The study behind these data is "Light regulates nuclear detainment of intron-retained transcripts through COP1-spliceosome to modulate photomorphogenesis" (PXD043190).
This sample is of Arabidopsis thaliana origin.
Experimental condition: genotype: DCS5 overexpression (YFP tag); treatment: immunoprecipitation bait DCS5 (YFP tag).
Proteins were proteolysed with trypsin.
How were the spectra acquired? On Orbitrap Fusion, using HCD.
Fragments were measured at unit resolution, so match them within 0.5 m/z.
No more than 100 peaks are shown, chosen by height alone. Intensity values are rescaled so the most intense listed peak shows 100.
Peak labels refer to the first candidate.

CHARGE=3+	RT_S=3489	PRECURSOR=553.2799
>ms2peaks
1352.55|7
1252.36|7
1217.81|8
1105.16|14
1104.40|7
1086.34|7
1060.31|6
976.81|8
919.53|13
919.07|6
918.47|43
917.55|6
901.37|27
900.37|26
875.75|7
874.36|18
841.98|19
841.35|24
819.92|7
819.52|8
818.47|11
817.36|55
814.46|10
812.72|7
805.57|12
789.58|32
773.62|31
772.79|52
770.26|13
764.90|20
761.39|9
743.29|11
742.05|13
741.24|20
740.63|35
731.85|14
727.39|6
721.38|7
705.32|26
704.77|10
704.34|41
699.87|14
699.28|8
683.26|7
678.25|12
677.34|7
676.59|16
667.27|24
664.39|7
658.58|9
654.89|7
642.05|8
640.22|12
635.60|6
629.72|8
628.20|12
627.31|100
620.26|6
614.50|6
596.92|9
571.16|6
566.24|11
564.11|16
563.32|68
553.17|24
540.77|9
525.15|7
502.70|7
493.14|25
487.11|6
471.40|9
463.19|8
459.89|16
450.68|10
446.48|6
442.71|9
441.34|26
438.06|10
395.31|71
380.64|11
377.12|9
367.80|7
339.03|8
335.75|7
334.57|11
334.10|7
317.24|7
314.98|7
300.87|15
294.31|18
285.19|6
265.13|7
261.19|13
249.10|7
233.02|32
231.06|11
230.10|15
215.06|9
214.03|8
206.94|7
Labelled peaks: y(2) = 294.31 | y(3) = 441.34 | y(5) = 627.31 | y(6) = 740.63 | y(7) = 841.35 | y(11) 2+ = 642.05 | y(12) 2+ = 699.28 | y(13) 2+ = 772.79 | b(2) = 261.19 | b(6) = 704.34 | b(7) = 817.36 | b(8) = 918.47 | b(8) 2+ = 459.89 | b(11) = 1217.81 | a(2) = 233.02 | y(5) isotope = 628.20 | b(7) isotope = 818.47
Proposed peptides:
1) IFDRDGLTLGEFM(ox)K	0.99
Formula: C74H116N18O23S; Theoretical neutral mass: 1656.8181 Da; Mass error: -0.2 ppm; Matched intensity: 32%; Backbone bonds with an ion: 9 of 13; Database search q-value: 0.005